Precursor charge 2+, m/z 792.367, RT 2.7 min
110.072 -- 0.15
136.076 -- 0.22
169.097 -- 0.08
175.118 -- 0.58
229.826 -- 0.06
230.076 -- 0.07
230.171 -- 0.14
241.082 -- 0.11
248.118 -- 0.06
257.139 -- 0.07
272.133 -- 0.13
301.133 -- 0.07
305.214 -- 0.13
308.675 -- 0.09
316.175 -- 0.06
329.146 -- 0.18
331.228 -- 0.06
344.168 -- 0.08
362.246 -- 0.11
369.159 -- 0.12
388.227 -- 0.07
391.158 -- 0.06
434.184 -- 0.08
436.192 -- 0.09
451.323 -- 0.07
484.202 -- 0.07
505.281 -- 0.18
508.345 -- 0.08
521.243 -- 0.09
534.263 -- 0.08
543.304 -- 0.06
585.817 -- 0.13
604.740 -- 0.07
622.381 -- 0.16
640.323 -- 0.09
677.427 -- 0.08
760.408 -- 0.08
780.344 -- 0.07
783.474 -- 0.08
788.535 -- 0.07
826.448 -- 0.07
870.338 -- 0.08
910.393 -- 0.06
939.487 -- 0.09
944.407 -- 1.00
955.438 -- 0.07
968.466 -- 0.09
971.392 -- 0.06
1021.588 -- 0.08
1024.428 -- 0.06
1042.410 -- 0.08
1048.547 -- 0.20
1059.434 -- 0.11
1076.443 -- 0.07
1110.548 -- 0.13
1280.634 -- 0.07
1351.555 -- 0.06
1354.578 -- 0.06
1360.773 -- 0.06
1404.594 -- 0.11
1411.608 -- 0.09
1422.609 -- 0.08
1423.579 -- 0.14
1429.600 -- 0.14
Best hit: (tmtpro)-GYN(deam)AQEYYDR (45%)
Peak labels: imm. Y (136.08); y1 (175.12); y2-H2O (272.13); intact tag (305.21); internal-AQE (329.15); b3 (640.32); y7 (944.41); b6 (968.47); y8-NH3 (1042.41); y8 (1059.43)

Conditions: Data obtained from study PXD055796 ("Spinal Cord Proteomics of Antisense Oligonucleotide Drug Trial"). The sample under study is from Homo sapiens. Sample details: run type: fraction series; material: spinal cord tissue; extract: high-pH reversed-phase peptide fraction; fraction: 28. Proteolysis was carried out with trypsin. Precursors were fragmented using HCD; instrument: Orbitrap Astral.